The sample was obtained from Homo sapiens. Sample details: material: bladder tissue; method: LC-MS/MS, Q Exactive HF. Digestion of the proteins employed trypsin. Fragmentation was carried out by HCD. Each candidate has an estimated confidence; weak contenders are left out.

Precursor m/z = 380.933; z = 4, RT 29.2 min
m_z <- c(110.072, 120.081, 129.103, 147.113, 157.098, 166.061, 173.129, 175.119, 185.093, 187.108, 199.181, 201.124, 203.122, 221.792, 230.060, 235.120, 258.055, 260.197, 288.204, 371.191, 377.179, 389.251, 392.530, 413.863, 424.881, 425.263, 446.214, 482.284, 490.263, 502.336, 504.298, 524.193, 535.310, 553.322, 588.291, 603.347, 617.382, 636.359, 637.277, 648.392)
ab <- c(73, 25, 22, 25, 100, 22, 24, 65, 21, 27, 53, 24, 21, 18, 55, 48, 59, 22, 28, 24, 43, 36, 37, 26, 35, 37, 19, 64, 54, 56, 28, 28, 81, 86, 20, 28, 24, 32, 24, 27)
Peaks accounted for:
110.072,imm H
157.098,a2+
175.119,y1+
185.093,b2+
288.204,y2+
413.863,y10+++
425.263,y3+
446.214,y11+++
482.284,y4+
524.193,internal PHC[+57.0215]E
553.322,y5+
636.359,y6-CH4SO+
637.277,internal PHC[+57.0215]EL
Call: SPPHC[+57.0215]ELM[+15.9949]AGHLR (prob. 99%)
Modifications: carbamidomethylation on C5 and oxidation on M8
Formula: C63H101N21O19S2
Intensity explained: 39%
Bonds covered: 7 of 12
Protein: Calcium homeostasis endoplasmic reticulum protein (CHERP, Q8IWX8)
Residues: 186-198
Order not fixed by the main ion series: S1-P2, H4-M8